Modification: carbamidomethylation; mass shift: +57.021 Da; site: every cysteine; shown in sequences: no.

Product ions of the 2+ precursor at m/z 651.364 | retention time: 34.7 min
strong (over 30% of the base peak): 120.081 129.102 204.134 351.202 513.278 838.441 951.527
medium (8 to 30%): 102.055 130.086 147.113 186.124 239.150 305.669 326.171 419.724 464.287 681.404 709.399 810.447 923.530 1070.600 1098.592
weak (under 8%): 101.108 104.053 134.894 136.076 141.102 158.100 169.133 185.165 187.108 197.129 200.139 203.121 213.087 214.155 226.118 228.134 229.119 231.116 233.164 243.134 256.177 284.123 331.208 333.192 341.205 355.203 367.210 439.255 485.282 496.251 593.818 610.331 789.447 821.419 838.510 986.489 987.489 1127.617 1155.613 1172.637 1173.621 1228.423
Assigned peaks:
y1	147.113
y2	204.134
y3	351.202
y4	464.287
y7	789.447
b2	256.177
b5	513.278
b6	610.331
b6++	305.669
b7	709.399
b7++	355.203
b8	838.441
b8++	419.724
b9	951.527
b10	1098.592
b11	1155.613
y1-H2O	129.102
y1-NH3	130.086
y2-H2O	186.124
y2-NH3	187.108
y3-H2O	333.192
b2-NH3	239.150
b4-NH3	367.210
b5-NH3	496.251
b8-NH3	821.419
a5	485.282
a7	681.404
a8	810.447
a9	923.530
a10	1070.600
a11	1127.617
PV-CO internal	169.133
PV internal	197.129
VE internal	229.119
EL internal	243.134
GEP internal	284.123
EPV internal	326.171
PVEL internal	439.255
imm K	101.108
imm E	102.055
imm F	120.081
Peptide matches:
* VRAGEPVELFGK, probability 99%
Mods: none
Molecular formula: C59H96N16O17
Calculated mass: 1300.7139 Da
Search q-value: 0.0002
Protein: Myosin light chain kinase, smooth muscle (Mylk, Q6PDN3)
Protein positions: 1271-1282
Species: Mus musculus
Observed mass: 1300.713 Da

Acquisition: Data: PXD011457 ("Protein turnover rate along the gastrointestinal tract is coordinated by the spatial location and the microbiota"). Species sampled: Mus musculus. The study measures protein turnover and expression of intestinal epithelial cell proteins in mice by in vivo stable isotope labelling over time. Five intestinal segments are compared, and germ-free mice are compared with conventionally raised mice. Sample conditions: treatment: germ-free. Peptides were generated by digestion with trypsin. Precursors were fragmented using HCD.